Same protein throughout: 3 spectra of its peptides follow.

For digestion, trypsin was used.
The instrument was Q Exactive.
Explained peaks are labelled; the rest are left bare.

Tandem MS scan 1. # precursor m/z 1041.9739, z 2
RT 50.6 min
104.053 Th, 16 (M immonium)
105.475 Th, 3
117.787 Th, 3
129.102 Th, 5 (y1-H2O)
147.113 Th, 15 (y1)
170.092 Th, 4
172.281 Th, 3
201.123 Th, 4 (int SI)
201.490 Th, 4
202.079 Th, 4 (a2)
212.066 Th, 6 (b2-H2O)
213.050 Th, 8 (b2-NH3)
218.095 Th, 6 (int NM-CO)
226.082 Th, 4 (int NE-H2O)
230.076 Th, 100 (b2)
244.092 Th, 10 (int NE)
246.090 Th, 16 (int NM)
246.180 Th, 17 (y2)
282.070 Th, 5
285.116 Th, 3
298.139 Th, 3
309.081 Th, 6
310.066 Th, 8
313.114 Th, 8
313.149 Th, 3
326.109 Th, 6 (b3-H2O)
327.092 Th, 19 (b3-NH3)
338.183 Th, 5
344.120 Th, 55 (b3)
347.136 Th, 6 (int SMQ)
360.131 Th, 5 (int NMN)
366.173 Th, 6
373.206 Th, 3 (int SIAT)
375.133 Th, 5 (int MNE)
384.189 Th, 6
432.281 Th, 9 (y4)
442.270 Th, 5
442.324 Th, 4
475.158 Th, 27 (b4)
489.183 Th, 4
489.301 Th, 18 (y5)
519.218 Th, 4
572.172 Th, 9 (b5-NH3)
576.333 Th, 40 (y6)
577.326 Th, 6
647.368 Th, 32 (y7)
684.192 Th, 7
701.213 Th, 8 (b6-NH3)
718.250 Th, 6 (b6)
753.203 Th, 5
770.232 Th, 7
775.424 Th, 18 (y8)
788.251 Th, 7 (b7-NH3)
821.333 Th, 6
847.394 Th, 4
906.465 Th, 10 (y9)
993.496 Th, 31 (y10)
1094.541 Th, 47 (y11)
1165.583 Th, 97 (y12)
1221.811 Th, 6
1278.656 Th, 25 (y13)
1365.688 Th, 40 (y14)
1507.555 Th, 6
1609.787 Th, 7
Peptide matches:
* NDNMNESIATSMQASGSVVK | 0.99

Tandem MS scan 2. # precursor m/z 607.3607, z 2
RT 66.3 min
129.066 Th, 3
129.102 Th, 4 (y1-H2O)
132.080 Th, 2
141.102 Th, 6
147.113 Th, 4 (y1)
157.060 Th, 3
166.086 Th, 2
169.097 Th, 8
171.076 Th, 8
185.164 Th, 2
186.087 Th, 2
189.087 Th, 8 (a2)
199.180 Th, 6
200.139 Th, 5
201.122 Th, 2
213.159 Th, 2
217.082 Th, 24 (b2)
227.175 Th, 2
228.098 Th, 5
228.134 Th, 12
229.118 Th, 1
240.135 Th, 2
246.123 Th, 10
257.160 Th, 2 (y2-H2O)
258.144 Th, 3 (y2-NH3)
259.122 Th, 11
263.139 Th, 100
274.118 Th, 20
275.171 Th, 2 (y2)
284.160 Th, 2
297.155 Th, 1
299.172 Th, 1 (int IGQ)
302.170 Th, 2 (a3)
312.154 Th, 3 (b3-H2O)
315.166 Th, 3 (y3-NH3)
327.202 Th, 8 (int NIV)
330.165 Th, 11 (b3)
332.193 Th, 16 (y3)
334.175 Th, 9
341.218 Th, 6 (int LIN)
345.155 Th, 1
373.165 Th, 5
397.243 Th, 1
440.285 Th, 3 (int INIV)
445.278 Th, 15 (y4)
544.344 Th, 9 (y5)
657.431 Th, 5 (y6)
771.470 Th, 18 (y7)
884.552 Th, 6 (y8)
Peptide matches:
* TDLINIVIGQK | 0.99

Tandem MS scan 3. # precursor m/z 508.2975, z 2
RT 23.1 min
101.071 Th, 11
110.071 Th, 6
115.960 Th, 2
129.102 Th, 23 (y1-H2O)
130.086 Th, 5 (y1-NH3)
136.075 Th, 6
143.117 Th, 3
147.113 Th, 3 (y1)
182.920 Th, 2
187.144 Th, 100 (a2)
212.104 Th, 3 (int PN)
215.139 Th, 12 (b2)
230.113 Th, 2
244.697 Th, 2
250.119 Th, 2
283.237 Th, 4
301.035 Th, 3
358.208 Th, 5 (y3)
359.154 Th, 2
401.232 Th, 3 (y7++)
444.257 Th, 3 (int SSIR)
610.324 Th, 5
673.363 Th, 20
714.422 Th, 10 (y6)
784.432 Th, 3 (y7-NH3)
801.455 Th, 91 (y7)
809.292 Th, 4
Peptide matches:
* TLSSIRPNK | 0.98

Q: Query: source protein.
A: Lipoprotein (HMPREF9195_00144, A0AA87TG13, Treponema medium).

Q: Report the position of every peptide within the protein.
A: TDLINIVIGQK (127-137), TLSSIRPNK (185-193), NDNMNESIATSMQASGSVVK (410-429).

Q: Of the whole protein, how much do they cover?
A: 40 of 510 residues covered (8%).